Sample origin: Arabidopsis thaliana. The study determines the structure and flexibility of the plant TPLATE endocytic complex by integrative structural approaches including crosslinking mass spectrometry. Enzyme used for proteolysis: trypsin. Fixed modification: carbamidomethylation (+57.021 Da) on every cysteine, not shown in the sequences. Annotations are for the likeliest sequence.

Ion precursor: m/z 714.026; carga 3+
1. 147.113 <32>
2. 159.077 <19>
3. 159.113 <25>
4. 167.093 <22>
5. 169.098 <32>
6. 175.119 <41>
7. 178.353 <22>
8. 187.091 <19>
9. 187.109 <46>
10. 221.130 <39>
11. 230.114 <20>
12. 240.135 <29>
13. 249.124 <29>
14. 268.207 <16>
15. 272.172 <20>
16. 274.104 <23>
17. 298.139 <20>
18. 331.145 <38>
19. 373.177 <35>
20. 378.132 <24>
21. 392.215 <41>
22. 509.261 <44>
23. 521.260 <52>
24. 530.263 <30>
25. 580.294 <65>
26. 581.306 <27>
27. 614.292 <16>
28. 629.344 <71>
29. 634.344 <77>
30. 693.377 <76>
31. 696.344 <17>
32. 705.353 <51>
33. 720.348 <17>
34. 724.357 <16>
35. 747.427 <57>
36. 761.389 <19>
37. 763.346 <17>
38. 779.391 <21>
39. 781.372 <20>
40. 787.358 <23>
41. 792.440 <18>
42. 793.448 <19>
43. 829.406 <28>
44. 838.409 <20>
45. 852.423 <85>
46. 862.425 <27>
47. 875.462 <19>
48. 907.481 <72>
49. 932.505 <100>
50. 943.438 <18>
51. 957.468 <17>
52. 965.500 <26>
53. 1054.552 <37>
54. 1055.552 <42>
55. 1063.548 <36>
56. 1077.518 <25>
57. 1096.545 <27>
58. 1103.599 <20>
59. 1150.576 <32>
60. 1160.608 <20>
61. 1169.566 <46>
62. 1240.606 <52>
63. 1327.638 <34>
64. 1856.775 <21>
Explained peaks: 147.11 = y1 | 392.22 = y4 | 521.26 = y5 | 634.34 = y6 | 747.43 = y7 | 932.51 = y9 | 1063.55 = y10 | 1150.58 = y11 | 249.12 = b2 | 761.39 = b7 | 862.43 = b8 | 1077.52 = b10 | 781.37 = y15-H2O^2+ | 530.26 = b10-H2O^2+ | 221.13 = a2 | 298.14 = int PEA
Interpretation: FTSKPEATQSMGQILESSAK (confidence 99%)
PTMs: none
Formula: C91H150N24O33S
Share of listed intensity explained: 30%
Backbone bonds with an ion: 11 of 19
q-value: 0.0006
Precursor neutral mass: 2139.056 Da
Residues whose order the peaks leave open: F1-T2, S3-A7, G12-Q13, S17-A19